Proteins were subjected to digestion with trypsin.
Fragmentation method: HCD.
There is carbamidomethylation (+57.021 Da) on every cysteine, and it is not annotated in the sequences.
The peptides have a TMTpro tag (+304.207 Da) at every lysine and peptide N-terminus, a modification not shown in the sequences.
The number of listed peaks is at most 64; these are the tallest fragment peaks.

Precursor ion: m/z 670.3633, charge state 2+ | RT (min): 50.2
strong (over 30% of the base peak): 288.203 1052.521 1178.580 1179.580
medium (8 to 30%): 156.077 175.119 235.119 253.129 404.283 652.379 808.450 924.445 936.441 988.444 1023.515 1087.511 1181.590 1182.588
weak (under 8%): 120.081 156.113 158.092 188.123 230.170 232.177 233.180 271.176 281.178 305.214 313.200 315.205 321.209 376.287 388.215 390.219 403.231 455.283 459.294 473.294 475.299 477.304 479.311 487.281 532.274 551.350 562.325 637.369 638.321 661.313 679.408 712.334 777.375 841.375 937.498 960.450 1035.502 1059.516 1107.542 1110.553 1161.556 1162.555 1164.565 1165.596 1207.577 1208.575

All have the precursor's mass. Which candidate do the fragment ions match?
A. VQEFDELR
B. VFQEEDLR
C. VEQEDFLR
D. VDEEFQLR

B (VFQEEDLR). b and y ion matches: 8 for A, 13 for B, 6 for C and 7 for D.

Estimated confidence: high, 99%
Marked peaks:
  175.119 y1
  288.203 y2
  403.231 y3
  532.274 y4
  661.313 y5
  936.441 y7
  404.283 b1
  551.350 b2
  679.408 b3
  808.450 b4
  937.498 b5
  1052.521 b6
  1165.596 b7
  158.092 y1-NH3
  271.176 y2-NH3
  1035.502 b6-NH3
  376.287 a1
  120.081 Imm-F
  305.214 intact tag